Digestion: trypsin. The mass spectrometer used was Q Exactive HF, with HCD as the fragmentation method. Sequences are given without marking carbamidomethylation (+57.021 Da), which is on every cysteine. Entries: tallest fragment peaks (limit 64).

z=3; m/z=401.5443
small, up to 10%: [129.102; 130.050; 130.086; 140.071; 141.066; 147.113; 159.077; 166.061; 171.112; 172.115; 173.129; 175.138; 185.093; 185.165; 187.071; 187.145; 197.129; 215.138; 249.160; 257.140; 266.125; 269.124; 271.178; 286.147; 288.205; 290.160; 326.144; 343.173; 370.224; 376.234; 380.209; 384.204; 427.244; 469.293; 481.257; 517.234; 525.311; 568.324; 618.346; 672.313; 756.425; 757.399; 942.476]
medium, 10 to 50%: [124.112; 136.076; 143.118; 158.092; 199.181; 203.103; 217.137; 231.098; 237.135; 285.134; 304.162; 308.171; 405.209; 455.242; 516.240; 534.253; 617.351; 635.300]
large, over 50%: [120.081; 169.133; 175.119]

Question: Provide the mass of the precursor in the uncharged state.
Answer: Applying (m/z − 1.00728) × 3 yields 1201.611 Da.

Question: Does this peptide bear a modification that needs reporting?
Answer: No, there is none to report.

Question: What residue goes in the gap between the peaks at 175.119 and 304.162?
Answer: A gap of 129.043 fits glutamate (E), residue mass 129.043.

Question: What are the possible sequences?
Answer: AVHFITETER
Match confidence: 99%

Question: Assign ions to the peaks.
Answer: y1 at 175.119; imm(F) at 120.081; y3 at 405.209; b3 at 308.171; a2 at 143.118; y4 at 534.253; y2 at 304.162; b4 at 455.242; internal HF at 285.134; y1-17 at 158.092; y4-18 at 516.240; internal TE-28 at 203.103; y5 at 635.300; internal VH at 237.135; internal TE at 231.098; internal HF-28 at 257.140; b5 at 568.324; internal IT-28 at 187.145; a4 at 427.244; internal VHF at 384.204; b3-18 at 290.160; internal IT-18 at 197.129; internal IT at 215.138; b2 at 171.112

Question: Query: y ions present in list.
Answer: y1, y2, y3, y4 and y5.

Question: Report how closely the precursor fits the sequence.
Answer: m/z calculated: 401.5437. Resulting error: +1.6 ppm.

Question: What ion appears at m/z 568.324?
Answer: The peak at m/z 568.324 comes from b5, that is, the first 5 residues (AVHFI), charge 1+.